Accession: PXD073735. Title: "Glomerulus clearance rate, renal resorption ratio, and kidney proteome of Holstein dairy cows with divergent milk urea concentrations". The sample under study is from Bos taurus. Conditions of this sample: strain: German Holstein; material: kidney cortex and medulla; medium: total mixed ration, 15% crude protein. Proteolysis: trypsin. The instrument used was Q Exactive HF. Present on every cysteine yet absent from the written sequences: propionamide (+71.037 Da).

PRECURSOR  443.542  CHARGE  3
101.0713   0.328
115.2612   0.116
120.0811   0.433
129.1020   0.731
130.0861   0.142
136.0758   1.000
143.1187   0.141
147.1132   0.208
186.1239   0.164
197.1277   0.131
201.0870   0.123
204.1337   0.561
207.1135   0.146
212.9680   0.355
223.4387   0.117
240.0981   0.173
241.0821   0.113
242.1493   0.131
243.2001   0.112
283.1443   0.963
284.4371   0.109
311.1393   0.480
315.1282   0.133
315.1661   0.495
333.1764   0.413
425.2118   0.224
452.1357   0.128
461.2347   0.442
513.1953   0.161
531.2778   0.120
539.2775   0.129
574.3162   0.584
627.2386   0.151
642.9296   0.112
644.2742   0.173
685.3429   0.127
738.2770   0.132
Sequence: YFSDNQLQEGK, 99%
Modified residues: none | Formula: C58H85N15O21 | Monoisotopic mass: 1327.6044 Da | Matched intensity: 76% | Cleavages seen: 8 of 10 | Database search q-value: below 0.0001 | From protein: Transgelin-2 (TAGLN2, Q5E9F5) | Protein positions: 161-171 | Organism: Bos taurus | Neutral mass: 1327.604 Da | Residues the ladder does not order: Y1-F2, S3-D4
Fragment annotation:
136.0758 imm. Y
283.1443 a2
129.1020 y1-H2O
574.3162 y5
204.1337 y2
315.1661 y3-H2O
311.1393 b2
461.2347 y4
120.0811 imm. F
333.1764 y3
101.0713 imm. Q
147.1132 y1
186.1239 y2-H2O
513.1953 b4
627.2386 b5
130.0861 y1-NH3
315.1282 internal-QEG
738.2770 b6-NH3
242.1493 internal-QL
685.3429 y6-NH3